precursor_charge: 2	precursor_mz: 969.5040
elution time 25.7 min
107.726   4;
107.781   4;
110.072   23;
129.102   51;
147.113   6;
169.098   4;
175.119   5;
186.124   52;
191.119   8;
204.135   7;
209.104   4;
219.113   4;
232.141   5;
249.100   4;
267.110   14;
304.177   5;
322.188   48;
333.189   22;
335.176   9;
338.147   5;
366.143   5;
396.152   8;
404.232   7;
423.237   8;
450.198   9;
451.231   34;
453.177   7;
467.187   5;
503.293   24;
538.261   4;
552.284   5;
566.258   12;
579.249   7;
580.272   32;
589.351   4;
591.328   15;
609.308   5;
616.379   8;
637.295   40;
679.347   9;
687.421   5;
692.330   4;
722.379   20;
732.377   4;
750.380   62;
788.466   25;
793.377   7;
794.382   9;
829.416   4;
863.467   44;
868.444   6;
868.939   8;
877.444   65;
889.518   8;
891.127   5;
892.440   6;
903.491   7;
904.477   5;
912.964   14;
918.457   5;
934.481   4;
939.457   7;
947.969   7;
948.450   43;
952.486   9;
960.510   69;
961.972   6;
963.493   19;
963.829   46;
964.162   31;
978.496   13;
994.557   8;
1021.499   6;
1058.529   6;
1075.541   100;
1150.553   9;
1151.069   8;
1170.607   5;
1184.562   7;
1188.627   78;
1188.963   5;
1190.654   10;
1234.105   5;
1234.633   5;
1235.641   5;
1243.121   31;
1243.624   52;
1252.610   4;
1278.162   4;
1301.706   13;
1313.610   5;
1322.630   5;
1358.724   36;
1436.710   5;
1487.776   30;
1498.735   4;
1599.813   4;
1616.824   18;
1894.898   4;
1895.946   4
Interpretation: IAHEEGIIN[+0.9840]GDTAIGITGR
Posterior probability: 99%
PTMs: deamidation on N9 | Calculated monoisotopic mass: 1936.9854 Da | Intensity explained: 58% | Bond coverage: 17 of 18 | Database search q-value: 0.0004 | Protein's organism: Methanococcus maripaludis | Observed mass: 1936.993 Da | Order taken from the database: G15-I16
Assignments:
mz,ion
110.07,H immonium
175.12,y1
209.10,internal AH
232.14,y2
249.10,internal HE-H2O
267.11,internal HE
304.18,b3-H2O
322.19,b3
333.19,y3
338.15,internal AHE
396.15,internal HEE
423.24,a4
451.23,b4
453.18,internal HEEG
467.19,internal AHEE
503.29,y5
580.27,b5
616.38,y6
637.30,b6
687.42,y7
732.38,b7-H2O
750.38,b7
788.47,y8
863.47,b8
868.44,y17-H2O^2+
868.94,y17-NH3^2+
877.44,y17^2+
903.49,y9
912.96,y18^2+
960.51,y10
978.50,b9
1075.54,y11
1150.55,b11
1170.61,y12-H2O
1188.63,y12
1301.71,y13
1322.63,b13
1358.72,y14
1487.78,y15
1616.82,y16

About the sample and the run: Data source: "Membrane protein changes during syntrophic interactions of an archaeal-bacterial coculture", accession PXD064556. Species in the dataset: Nitratidesulfovibrio vulgaris str. Hildenborough and Methanococcus maripaludis S2. Recorded for this sample: treatment: monoculture; material: whole cells; medium: CCMA medium, anaerobic, 37 °C; time: stationary phase. The peptides come from proteins digested with trypsin. Instrument: Orbitrap Exploris 480, HCD.